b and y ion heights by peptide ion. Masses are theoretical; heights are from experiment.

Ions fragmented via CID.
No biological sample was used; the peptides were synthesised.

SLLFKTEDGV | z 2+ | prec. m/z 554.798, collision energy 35
175.108 | 2 y2
201.123 | 41 b2
290.135 | 4 y3
314.207 | 35 b3
410.234 | 6 b7++
454.740 | 57 y8++
461.276 | 19 b4
496.258 | 5 b9++
511.282 | 2 y9++
520.225 | 12 y5
589.371 | 6 b5
648.320 | 38 y6
690.419 | 2 b6
795.388 | 92 y7
819.461 | 11 b7
908.472 | 100 y8
934.488 | 9 b8
991.509 | 6 b9

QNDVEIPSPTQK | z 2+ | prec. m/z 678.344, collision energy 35
358.136 | 2 b3
457.204 | 5 b4
473.272 | 6 y4
560.304 | 2 y5
586.247 | 7 b5
657.357 | 100 y6
699.331 | 15 b6
770.441 | 21 y7
883.416 | 2 b8
899.483 | 20 y8
998.552 | 5 y9
1113.579 | 5 y10

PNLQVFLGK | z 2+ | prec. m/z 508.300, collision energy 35
204.134 | 20 y2
212.103 | 49 b2
317.218 | 22 y3
325.187 | 27 b3
402.753 | 1 y7++
453.246 | 17 b4
459.774 | 2 y8++
464.287 | 57 y4
552.314 | 17 b5
563.355 | 52 y5
691.414 | 60 y6
699.382 | 11 b6
804.498 | 100 y7
812.466 | 21 b7
869.488 | 5 b8
918.541 | 41 y8

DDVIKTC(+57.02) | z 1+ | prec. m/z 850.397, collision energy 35
280.096 | 4 y2
330.130 | 55 b3
408.191 | 35 y3
443.214 | 54 b4
521.275 | 19 y4
571.309 | 15 b5
620.344 | 31 y5
672.356 | 100 b6
735.371 | 29 y6

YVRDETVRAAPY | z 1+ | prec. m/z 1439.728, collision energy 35
577.309 | 3 y5
676.378 | 3 y6
764.357 | 2 b6
777.425 | 17 y7
863.426 | 1 b7
906.468 | 100 y8
1019.527 | 26 b8
1021.495 | 6 y9
1090.564 | 11 b9
1161.601 | 19 b10
1258.654 | 7 b11
1276.664 | 39 y11